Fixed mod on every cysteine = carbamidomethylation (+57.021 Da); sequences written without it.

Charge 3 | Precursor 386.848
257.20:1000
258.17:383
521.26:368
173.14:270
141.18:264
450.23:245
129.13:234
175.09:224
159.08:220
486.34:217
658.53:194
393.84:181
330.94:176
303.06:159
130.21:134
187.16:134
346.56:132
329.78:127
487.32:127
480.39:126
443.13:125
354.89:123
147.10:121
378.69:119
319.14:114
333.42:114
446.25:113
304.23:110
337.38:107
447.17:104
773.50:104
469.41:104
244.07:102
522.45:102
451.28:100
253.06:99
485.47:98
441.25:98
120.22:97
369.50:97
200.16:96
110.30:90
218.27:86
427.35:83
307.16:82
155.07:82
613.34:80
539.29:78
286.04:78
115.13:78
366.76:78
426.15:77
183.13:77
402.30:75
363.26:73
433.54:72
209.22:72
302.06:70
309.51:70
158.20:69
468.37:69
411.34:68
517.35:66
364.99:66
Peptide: ADAQDHAFGAR
Confidence: 99%
Modified residues: none; Share of listed intensity explained: 25%; Bond coverage: 8 of 10; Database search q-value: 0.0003; Order not fixed by the main ion series: A3-Q4, G9-A10
What each peak is: imm. F 120.22 | y1-17 158.20 | a2 159.08 | y1 175.09 | b2 187.16 | y3-17 286.04 | y3 303.06 | y6^2 329.78 | y10^3 363.26 | y4 450.23 | y5 521.26 | y5 isotope 522.45 | y6 658.53 | y7 773.50

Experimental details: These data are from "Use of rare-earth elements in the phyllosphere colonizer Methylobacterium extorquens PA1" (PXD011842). The sample analysed here came from Methylorubrum extorquens PA1. The sample: strain: PA1; material: bacterial cells. Protease used: trypsin. Instrument = Orbitrap Fusion; fragmentation = HCD. Low-resolution MS/MS; allow 0.5 m/z on fragment masses.